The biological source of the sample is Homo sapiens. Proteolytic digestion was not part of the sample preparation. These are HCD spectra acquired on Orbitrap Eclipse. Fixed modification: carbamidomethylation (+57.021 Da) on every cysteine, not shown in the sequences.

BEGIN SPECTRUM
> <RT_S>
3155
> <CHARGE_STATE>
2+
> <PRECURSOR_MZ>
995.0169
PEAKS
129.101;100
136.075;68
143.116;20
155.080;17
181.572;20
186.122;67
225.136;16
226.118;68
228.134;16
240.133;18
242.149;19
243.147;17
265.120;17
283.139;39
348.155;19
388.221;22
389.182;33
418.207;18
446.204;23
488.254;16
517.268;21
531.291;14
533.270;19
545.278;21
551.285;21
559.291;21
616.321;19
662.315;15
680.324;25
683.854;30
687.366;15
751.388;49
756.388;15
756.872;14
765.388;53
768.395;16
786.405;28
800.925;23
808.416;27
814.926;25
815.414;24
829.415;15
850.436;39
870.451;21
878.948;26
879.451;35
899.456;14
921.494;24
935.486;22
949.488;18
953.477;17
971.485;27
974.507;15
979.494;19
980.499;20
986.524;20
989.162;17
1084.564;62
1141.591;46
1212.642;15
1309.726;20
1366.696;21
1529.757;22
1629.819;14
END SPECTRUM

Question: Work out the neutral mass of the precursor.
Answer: With 1.00728 as the proton mass, (m/z − 1.00728) × 2 = 1988.019 Da.

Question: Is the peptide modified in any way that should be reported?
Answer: No.

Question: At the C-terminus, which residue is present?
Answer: It is threonine (T).

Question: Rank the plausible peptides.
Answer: {"GKTTYEKYLGPQYVAGIT": "99%"}

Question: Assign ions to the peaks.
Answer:
m/z 136.075: Y immonium
m/z 226.118: int PQ
m/z 186.122: b2
m/z 1084.564: b9
m/z 765.388: b13(2+)
m/z 751.388: y7
m/z 1141.591: b10
m/z 283.139: int GPQ
m/z 850.436: b15(2+)
m/z 879.451: b16(2+) iso1
m/z 389.182: int PQY
m/z 683.854: b12(2+)
m/z 971.485: b8
m/z 808.416: b7
m/z 878.948: b16(2+)
m/z 680.324: b6
m/z 814.926: b14(2+)
m/z 446.204: int GPQY
m/z 1529.757: b13
m/z 388.221: b4
m/z 935.486: b17(2+)
m/z 1366.696: b12
m/z 559.291: int PQYVA
m/z 551.285: b5
m/z 870.451: b16-NH3(2+)
m/z 986.524: prec-NH3(2+)
m/z 1309.726: y12
m/z 242.149: int AGI
m/z 533.270: b5-H2O
m/z 155.080: int GP
m/z 265.120: int TY
m/z 953.477: b8-H2O
m/z 228.134: int VAG
m/z 756.388: b13-H2O(2+)
m/z 662.315: b6-H2O
m/z 756.872: b13-NH3(2+)

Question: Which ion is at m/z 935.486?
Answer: The peak at m/z 935.486 is assigned to b17(2+), which represents the first 17 residues (GKTTYEKYLGPQYVAGI), charge 2+.

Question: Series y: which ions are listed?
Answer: y7 and y12.